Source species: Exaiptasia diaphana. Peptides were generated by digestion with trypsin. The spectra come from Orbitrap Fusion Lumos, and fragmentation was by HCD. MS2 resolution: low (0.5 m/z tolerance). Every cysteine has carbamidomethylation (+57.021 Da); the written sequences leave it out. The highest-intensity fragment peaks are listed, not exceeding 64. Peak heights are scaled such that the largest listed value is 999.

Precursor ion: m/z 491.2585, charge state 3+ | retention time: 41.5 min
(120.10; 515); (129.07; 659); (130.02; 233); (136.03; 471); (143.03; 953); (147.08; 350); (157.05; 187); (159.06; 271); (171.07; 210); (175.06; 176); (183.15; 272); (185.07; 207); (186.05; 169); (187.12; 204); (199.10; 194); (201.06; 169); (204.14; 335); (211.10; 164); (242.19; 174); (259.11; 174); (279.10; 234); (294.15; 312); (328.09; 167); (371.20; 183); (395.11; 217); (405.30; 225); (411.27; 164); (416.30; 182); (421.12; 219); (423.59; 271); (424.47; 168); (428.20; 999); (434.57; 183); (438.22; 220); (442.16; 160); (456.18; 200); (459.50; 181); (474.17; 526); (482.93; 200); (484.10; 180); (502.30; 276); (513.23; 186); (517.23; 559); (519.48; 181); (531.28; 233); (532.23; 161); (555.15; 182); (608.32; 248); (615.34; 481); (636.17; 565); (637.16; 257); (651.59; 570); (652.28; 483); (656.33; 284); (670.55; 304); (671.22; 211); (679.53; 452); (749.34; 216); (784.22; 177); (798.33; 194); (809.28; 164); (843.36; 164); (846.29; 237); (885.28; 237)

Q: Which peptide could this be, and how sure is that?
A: {"IAAEVAAPISQCNK": "near certain, 99%"}

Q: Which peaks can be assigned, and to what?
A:
- 147.08: y1
- 421.12: y3
- 636.17: y5
- 749.34: y6
- 846.29: y7
- 423.59: y7(2+)
- 459.50: y8(2+)
- 679.53: y13(2+)
- 185.07: b2
- 555.15: b6
- 129.07: y1-H2O
- 517.23: b11-H2O(2+)
- 157.05: a2
- 637.16: y5 iso1

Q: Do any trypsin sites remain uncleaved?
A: None present.

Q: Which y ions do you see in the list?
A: y1, y3, y5, y6, y7, y8 and y13.

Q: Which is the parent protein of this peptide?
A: Band 7 domain-containing protein (A0A913XN71), residues 366 to 379.